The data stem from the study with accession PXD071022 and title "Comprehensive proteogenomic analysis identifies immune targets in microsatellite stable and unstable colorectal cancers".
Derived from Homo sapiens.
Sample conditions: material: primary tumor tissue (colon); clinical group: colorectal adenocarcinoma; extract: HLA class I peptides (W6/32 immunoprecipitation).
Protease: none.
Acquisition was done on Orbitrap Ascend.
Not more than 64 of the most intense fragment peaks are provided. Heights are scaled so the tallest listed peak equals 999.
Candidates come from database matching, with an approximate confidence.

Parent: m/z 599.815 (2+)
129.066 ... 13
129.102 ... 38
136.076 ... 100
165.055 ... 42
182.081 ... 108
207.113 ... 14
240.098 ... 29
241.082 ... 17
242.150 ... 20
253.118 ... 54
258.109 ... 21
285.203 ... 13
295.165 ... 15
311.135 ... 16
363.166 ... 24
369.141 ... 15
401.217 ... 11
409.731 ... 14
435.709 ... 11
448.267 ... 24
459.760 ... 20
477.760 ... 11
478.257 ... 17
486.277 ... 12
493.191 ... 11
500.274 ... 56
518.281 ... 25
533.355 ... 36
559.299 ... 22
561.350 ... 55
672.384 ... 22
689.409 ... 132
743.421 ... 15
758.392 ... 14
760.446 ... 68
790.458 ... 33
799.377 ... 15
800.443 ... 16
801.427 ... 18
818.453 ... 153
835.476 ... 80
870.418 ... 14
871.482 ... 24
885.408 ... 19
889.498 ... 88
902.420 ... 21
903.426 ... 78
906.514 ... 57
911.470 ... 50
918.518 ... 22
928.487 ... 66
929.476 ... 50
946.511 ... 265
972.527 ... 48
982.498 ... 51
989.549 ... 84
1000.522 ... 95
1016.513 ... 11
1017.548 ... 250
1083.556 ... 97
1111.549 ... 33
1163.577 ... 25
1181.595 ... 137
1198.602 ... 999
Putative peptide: RKYLQEQAY
Estimated confidence: very strong
Chemical formula: C54H83N15O16
From protein: F-actin-uncapping protein LRRC16A (CARMIL1, Q5VZK9)
Protein positions: 668-676
Organism: Homo sapiens
Marked peaks:
- imm. Y, 136.076
- y1, 182.081
- y2, 253.118
- b2, 285.203
- y3-H2O, 363.166
- b6-NH3++, 401.217
- b6++, 409.731
- b3, 448.267
- y4-NH3, 493.191
- b8-H2O++, 500.274
- a4, 533.355
- b4, 561.350
- b5-NH3, 672.384
- b5, 689.409
- a6, 790.458
- b6-H2O, 800.443
- b6-NH3, 801.427
- b6, 818.453
- a7, 918.518
- b7-NH3, 929.476
- b7, 946.511
- a8, 989.549
- b8-NH3, 1000.522
- b8, 1017.548